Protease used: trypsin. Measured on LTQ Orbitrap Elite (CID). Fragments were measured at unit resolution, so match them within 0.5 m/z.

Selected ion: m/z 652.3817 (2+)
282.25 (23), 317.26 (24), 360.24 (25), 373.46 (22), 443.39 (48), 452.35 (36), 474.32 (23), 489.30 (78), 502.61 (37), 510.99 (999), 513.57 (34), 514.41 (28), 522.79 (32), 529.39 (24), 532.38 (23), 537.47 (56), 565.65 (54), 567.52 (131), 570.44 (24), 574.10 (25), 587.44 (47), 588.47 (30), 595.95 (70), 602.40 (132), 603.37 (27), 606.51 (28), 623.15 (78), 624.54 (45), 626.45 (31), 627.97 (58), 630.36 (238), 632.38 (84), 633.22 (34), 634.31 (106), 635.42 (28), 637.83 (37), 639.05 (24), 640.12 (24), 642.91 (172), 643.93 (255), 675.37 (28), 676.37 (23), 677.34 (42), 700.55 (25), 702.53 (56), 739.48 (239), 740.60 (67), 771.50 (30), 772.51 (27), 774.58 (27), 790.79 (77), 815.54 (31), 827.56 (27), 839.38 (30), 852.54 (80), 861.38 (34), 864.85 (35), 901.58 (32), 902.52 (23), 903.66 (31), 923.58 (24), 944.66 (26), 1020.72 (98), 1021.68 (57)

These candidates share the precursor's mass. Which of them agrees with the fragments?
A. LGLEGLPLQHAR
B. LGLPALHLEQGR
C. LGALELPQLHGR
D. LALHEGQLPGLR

Answer: B
In terms of matched b and y ions, the counts are 7 for A, 15 for B, 3 for C and 3 for D.

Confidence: 99%
Fragment assignments: 360.24 is y3; 452.35 is b5; 489.30 is y4; 510.99 is y9^2; 567.52 is y10^2; 602.40 is y5; 603.37 is y5 13C; 702.53 is b7; 739.48 is y6; 740.60 is y6 13C; 815.54 is b8; 852.54 is y7; 923.58 is y8; 944.66 is b9; 1020.72 is y9; 1021.68 is y9 13C